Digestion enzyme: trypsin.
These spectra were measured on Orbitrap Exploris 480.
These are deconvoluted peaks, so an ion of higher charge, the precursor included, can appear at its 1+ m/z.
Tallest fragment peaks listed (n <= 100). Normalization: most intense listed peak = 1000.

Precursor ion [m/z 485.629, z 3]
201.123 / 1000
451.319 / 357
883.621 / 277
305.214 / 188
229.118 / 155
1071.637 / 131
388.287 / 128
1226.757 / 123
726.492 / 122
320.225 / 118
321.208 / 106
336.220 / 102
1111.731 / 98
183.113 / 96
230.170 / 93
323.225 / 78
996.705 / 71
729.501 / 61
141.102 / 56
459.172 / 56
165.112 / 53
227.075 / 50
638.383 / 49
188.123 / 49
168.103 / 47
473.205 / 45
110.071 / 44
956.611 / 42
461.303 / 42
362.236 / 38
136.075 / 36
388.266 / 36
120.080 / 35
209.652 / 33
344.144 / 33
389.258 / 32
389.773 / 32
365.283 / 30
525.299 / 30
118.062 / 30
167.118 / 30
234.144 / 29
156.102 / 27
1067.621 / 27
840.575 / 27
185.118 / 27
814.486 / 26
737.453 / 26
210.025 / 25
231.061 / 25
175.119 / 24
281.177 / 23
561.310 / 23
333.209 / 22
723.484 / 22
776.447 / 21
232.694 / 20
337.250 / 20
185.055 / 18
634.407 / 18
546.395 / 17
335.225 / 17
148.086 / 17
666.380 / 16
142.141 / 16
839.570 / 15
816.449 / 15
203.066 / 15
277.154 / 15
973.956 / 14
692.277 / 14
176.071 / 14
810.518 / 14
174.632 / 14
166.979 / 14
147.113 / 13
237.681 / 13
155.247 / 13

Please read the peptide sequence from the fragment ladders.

For precursor m/z 485.629 and charge 3+: neutral mass 1453.865 Da.

y fragments, read from the C-terminus, starting with one water and one proton (19.018):
y1 451.319: +432.301 = K(+304.21)
y2 883.621: +432.302 = K(+304.21)
y3 996.705: +113.084 = L/I
y4 1111.731: +115.026 = D
y5 1226.757: +115.026 = D
Last y ion to whole peptide (MH+): 228.12 = a gap that fits D + L/I, or E + V (order open)

b fragments, read from the N-terminus, starting with one proton (1.007):
b2 229.118: +228.111 = a gap that fits D + L/I, or E + V, or M + P (order open)
b3 344.144: +115.026 = D
b4 459.172: +115.028 = D
Final b -> MH+ less water: 977.69 = residues left unassigned

The steps fix (228.111 Da)DDLK[+304.2071]K[+304.2071], where a mass stands for residues that they leave open. I and L are not distinguished.

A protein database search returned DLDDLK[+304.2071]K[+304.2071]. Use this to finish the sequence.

DL accounts for the 228.111 gap (calc. 228.111).
Peptide mass: 1453.864 Da (calculated).

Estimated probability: 95%
What each peak is:
| m/z | ion |
|---|---|
| 201.123 | a2 |
| 203.066 | internal-DD-CO |
| 229.118 | b2 |
| 231.061 | internal-DD |
| 305.214 | intact tag |
| 344.144 | b3 |
| 451.319 | y1 |
| 459.172 | b4 |
| 546.395 | internal-LK[+304.2071] |
| 776.447 | internal-DDLK[+304.2071] |
| 883.621 | y2 |
| 996.705 | y3 |
| 1111.731 | y4 |
| 1226.757 | y5 |